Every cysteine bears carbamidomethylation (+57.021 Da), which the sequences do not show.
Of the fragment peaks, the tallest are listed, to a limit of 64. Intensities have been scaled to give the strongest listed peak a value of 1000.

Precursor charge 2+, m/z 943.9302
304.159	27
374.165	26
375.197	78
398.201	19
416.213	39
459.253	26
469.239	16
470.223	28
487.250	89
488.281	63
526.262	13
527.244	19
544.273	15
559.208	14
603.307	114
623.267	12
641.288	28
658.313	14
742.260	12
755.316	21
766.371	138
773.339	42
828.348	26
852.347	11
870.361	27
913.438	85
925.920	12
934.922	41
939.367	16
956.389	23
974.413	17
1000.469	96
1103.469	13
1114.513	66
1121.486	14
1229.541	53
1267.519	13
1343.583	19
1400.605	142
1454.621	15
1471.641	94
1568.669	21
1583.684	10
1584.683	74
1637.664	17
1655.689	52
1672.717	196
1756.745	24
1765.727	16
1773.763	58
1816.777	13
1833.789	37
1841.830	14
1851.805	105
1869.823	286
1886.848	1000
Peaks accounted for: 304.159 = y2 | 375.197 = y3 | 488.281 = y4 | 603.307 = y5 | 766.371 = y6 | 913.438 = y7 | 1000.469 = y8 | 1114.513 = y9 | 1229.541 = y10 | 1343.583 = y11 | 1400.605 = y12 | 1471.641 = y13 | 1672.717 = y15 | 1773.763 = y16 | 416.213 = b4 | 487.250 = b5 | 544.273 = b6 | 658.313 = b7 | 773.339 = b8 | 974.413 = b10 | 1121.486 = b11 | 1583.684 = b15 | 1454.621 = y13-17 | 1568.669 = y14-17 | 1655.689 = y15-17 | 828.348 = y15-17^2 | 1756.745 = y16-17 | 398.201 = b4-18 | 469.239 = b5-18 | 470.223 = b5-17 | 526.262 = b6-18 | 527.244 = b6-17 | 641.288 = b7-17 | 870.361 = b9-17 | 1103.469 = b11-18 | 1267.519 = b12-17 | 459.253 = a5 | 934.922 = p-18^2 | 1886.848 = p | 374.165 = internal-TSNA
Top hit: LTSNAGNDNSFYDLAER [confident, 99%]
Chemical formula: C79H119N23O31
Error: +0.9 ppm
Backbone bonds with an ion: 14 of 16
Precursor neutral mass: 1885.846 Da
Residues the ladder does not order: S3-N4, E16-R17

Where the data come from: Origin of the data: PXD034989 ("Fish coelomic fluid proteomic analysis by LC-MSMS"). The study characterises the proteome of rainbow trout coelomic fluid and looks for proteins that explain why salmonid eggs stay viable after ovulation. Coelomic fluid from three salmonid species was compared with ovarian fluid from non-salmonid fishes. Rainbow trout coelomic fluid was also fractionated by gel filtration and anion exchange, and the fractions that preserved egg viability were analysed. Whole fluids stacked on NuPAGE gel and in-gel trypsin digested; HPLC fractions digested in solution. nanoLC on Aurora C18 column with 120 min (fluids) or 40 min (fractions) gradient, timsTOF Pro PASEF DDA. The digestion used trypsin. The spectra were recorded on timsTOF Pro.